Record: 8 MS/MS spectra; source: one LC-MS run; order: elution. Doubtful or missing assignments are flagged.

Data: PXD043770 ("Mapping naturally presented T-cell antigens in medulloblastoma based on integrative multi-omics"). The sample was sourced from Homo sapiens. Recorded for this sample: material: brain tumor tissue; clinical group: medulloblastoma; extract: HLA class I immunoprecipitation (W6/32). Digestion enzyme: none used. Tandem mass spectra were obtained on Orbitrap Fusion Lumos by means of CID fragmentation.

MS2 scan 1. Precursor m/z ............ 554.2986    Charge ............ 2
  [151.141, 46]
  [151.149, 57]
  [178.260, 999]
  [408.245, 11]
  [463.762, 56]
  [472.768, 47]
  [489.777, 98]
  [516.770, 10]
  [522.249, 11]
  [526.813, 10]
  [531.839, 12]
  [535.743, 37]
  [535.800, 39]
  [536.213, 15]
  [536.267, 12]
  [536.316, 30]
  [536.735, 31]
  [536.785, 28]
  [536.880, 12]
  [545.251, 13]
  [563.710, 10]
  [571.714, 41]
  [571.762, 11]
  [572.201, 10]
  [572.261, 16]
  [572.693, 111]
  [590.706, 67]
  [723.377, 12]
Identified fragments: none
Peptide: no confident match

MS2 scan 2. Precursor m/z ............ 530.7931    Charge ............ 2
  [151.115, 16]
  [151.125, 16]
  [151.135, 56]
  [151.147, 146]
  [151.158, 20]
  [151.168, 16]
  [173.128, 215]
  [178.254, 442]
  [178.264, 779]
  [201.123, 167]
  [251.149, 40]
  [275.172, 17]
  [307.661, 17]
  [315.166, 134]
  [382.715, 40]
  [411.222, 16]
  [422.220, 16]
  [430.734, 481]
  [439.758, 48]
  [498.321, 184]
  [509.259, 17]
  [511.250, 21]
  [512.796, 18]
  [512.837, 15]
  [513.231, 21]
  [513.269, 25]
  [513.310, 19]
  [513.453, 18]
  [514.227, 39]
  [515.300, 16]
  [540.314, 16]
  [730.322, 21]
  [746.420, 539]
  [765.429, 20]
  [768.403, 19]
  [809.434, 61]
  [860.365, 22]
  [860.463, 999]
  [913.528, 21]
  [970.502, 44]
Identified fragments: y2 +QK (275.17); y6 (746.42); y7 +N (860.46); y7²⁺ (430.73); b2 +TV (201.12); b3 +N (315.17); y7-NH3²⁺ (422.22); b7-H2O (768.40); a2 (173.13)
Peptide: TVNPQFVQK [70%]

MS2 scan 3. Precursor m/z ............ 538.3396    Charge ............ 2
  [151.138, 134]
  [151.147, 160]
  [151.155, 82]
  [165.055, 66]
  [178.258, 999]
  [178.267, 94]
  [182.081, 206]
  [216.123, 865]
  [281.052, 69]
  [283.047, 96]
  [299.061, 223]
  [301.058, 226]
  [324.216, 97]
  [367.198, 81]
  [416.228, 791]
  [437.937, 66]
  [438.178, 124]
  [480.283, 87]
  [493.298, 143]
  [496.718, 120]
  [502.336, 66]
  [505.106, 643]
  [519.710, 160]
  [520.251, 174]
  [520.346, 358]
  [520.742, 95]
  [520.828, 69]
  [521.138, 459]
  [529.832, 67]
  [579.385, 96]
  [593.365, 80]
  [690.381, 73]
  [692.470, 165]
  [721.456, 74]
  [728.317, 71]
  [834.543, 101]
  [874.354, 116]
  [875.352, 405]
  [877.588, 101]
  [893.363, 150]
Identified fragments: y1 +Y (182.08); y3 +GK (367.20); y4 +L (480.28); y5 +L (593.37); b6-NH3 (692.47); b8-NH3 (877.59); parent-NH3²⁺ (529.83)
Peptide: GLRRLLGKY [85%]
Molecular formula: C49H86N16O11 | Backbone bonds with an ion: 4 of 8 | Organism: Homo sapiens

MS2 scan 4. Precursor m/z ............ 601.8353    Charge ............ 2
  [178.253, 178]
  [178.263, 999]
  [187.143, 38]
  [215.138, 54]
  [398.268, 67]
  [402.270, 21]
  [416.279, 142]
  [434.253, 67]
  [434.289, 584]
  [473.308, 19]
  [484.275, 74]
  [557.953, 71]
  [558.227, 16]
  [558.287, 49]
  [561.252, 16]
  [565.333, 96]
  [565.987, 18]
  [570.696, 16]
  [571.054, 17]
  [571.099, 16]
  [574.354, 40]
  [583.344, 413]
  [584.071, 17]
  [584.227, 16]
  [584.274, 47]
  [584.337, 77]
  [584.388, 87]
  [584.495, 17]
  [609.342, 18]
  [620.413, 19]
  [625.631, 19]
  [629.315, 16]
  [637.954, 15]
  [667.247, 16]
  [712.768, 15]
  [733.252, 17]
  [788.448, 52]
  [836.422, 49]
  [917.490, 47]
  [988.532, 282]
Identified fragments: y4 (402.27); y5 +A (473.31); y6 +T (574.35); y8 +DV (788.45); y9 +E (917.49); y10 +A (988.53); b2 +TL (215.14); b6 (629.32); a2 (187.14)
Peptide: TLAEDVTAALAK [90%]
Molecular formula: C52H91N13O19 | Backbone bonds with an ion: 6 of 11 | Organism: Homo sapiens

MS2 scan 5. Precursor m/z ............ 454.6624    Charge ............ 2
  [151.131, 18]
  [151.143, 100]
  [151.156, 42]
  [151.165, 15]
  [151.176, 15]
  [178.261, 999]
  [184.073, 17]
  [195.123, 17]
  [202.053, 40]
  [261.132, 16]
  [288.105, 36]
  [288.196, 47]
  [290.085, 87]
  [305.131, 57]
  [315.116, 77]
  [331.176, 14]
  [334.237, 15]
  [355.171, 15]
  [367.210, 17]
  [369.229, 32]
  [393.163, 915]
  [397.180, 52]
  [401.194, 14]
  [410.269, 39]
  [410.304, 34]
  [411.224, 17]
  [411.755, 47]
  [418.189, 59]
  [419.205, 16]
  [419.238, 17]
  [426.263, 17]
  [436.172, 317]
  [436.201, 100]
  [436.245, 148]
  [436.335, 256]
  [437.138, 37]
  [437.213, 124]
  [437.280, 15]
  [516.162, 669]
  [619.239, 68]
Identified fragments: none
Peptide: no confident match

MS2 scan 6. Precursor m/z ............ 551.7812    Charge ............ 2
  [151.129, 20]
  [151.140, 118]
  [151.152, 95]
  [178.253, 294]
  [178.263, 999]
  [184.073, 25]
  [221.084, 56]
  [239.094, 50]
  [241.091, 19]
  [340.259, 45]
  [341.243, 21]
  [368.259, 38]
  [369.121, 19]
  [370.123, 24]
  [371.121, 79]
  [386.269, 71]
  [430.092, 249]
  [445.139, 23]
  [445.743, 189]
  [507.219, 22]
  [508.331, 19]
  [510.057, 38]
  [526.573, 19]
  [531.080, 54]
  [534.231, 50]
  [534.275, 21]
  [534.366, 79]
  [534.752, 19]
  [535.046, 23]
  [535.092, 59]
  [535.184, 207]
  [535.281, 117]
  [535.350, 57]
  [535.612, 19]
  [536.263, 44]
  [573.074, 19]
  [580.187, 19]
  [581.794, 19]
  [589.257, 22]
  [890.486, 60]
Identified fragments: none
Peptide: unassigned

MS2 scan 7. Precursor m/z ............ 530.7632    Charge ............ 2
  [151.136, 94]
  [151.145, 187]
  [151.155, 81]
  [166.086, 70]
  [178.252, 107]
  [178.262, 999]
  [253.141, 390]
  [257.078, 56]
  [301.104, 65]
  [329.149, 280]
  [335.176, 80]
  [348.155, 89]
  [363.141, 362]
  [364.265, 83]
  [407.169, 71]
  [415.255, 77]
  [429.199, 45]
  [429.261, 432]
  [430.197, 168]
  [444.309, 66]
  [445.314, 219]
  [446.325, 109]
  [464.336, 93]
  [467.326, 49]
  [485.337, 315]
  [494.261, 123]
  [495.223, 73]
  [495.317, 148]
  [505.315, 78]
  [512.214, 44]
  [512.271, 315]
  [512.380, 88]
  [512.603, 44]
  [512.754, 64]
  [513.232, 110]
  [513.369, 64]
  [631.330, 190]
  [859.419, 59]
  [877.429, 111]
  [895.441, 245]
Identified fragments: y1 +F (166.09); y2 +Y (329.15); y3 +T (430.20); b6 (631.33); b8 +TY (895.44); y4-H2O (513.23); b5-H2O (512.27); b8-H2O (877.43)
Peptide: ETVSLTTYF [80%]

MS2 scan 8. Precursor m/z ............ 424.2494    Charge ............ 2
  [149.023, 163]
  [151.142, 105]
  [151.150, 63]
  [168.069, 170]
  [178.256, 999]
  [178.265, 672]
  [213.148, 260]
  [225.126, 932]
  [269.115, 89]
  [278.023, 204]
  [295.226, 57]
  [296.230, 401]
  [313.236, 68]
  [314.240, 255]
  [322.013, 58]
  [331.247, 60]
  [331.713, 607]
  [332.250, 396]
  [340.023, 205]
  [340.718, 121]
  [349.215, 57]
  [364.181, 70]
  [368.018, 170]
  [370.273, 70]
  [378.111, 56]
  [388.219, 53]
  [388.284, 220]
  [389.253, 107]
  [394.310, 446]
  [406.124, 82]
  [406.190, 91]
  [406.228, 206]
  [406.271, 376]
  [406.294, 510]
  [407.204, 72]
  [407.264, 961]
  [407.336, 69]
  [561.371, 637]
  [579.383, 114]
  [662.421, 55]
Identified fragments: none
Peptide: unassigned